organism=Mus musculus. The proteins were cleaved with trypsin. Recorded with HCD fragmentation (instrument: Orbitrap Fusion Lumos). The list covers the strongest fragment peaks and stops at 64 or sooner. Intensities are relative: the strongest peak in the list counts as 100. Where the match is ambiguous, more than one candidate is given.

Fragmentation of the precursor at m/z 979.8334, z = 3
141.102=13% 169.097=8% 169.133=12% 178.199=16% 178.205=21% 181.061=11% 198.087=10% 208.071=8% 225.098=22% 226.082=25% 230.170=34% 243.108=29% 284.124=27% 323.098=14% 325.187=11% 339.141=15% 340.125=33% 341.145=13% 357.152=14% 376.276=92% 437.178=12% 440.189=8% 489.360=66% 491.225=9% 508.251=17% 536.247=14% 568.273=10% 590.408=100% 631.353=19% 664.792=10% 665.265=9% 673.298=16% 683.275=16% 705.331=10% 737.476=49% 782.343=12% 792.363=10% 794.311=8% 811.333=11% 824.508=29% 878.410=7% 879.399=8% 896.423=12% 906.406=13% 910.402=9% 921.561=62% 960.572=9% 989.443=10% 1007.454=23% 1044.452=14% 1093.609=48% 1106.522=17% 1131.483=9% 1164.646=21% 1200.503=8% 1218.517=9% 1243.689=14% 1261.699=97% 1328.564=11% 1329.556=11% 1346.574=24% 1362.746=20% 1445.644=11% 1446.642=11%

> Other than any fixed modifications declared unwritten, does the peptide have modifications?
Yes, this peptide carries a TMT 6/10/11-plex tag on K25.

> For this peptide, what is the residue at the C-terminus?
K (lysine).

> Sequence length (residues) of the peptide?
Residues: 25.

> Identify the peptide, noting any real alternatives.
QNNPVQNEHSSQVLTPADGPSFTLK[+229.1629]
Confidence in the match: 0.99
Also possible: none

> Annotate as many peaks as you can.
141.102: internal PA-CO
169.097: internal PA
225.098: b2-H2O
226.082: b2-NH3
230.170: whole tag
243.108: b2
284.124: internal PAD
325.187: internal PVQ
339.141: b3-H2O
340.125: b3-NH3
341.145: internal PADG
357.152: b3
376.276: y1
437.178: b4-NH3
440.189: internal HSSQ
489.360: y2
536.247: b5-NH3
568.273: internal PVQNE
590.408: y3
631.353: y10^2
673.298: b12-H2O^2
705.331: internal PVQNEH
737.476: y4
824.508: y5
906.406: b8-H2O
921.561: y6
960.572: y7-H2O
1044.452: b9-NH3
1093.609: y8
1131.483: b10-NH3
1164.646: y9
1218.517: b11-NH3
1243.689: y10-H2O
1261.699: y10
1346.574: b12-NH3
1362.746: y11
1445.644: b13-NH3
1446.642: b13-NH3 isotope

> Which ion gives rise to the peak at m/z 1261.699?
m/z 1261.699 is labelled y10, which refers to the last 10 residues (PADGPSFTLK), charge 1+.

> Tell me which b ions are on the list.
b2 and b3.

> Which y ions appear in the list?
y1, y2, y3, y4, y5, y6, y8, y9, y10 and y11.

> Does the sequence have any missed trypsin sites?
Count: 0.